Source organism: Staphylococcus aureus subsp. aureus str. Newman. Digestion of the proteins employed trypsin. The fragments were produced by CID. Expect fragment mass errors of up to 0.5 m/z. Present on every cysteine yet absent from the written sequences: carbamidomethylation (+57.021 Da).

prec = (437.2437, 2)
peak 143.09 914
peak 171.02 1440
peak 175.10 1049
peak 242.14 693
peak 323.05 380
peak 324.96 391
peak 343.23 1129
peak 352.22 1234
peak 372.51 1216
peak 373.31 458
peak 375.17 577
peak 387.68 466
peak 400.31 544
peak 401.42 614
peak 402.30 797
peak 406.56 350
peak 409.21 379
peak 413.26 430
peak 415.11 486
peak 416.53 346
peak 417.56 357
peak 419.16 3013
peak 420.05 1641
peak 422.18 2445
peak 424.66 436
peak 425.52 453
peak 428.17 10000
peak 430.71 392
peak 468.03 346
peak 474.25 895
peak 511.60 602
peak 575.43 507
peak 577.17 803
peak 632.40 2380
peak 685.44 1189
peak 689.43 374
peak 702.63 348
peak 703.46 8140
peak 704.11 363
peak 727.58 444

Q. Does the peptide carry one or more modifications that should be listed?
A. Negative.

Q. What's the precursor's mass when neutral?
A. That works out to 872.473 Da: (m/z − 1.00728) × 2.

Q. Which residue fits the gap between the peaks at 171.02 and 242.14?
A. The gap comes to 71.12. The residue that fits is alanine (A), residue mass 71.04.

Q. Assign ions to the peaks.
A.
| m/z | ion |
|---|---|
| 143.09 | a2 |
| 171.02 | b2 |
| 242.14 | b3 |
| 343.23 | y7-H2O++ |
| 352.22 | y7++ |
| 375.17 | y3 |
| 400.31 | b5 |
| 428.17 | parent-H2O++ |
| 474.25 | y4 |
| 575.43 | y5 |
| 632.40 | y6 |
| 685.44 | y7-H2O |
| 703.46 | y7 |
| 727.58 | b8 |

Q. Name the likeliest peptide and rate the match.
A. AVAGTVNNK (prob. 0.99)

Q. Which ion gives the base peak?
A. It is parent-H2O++ at m/z 428.17: the whole peptide after loss of water.

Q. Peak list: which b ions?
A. b2, b3, b5 and b8.

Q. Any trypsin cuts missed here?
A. No.

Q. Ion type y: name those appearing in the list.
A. y3, y4, y5, y6 and y7.